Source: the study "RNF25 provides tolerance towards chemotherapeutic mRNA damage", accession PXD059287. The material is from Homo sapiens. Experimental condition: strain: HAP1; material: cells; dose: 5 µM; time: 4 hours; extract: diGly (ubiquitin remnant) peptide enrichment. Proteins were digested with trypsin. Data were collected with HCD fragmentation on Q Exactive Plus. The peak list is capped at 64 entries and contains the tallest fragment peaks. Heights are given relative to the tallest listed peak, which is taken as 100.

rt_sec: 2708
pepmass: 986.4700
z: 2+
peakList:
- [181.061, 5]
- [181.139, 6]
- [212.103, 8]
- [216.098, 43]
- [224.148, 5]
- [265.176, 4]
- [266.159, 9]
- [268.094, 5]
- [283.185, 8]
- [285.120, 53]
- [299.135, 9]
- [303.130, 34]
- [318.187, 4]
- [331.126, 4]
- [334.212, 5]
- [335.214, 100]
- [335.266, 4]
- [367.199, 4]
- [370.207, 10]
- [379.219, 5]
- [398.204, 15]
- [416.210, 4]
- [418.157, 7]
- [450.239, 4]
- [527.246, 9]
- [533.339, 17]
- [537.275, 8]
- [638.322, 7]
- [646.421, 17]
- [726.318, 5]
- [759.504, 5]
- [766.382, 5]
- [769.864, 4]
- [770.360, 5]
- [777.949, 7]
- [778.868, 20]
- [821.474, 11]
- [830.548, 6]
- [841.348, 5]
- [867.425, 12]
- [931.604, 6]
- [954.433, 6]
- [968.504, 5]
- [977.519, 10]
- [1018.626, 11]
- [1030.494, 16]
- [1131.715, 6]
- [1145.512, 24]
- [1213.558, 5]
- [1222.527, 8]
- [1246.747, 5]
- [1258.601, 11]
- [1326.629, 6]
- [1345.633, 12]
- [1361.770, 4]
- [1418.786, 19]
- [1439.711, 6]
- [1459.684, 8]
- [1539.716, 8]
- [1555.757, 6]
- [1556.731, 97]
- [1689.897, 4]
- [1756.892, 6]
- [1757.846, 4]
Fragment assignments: y1 181.139, y3 335.214, y4 450.239, y5 537.275, y6 638.322, y7 766.382, y8 867.425, y9 1030.494, y10 1145.512, y11 1258.601, y12 1345.633, y13 1459.684, y14 1556.731, y14²⁺ 778.868, b2 216.098, b3 303.130, b4 416.210, y3-NH3 318.187, y14-NH3 1539.716, y14-H2O²⁺ 769.864, y14-NH3²⁺ 770.360, b3-H2O 285.120, b4-H2O 398.204, int. PN 212.103, int. PNS 299.135, int. PNSLD 527.246
Sequences that fit: {"SQSLPNSLDYTQTSDPGR[Label:13C(6)]": "high"}
Modifications: a heavy SILAC label on R18 | Chemical formula: C75[13C]6H128N24O33 | Monoisotopic mass: 1970.9277 Da | Mass error: -1.1 ppm | Explained intensity: 67% | Species: Homo sapiens | Neutral mass: 1970.925 Da | Order not shown by the fragments: S1-Q2, P16-G17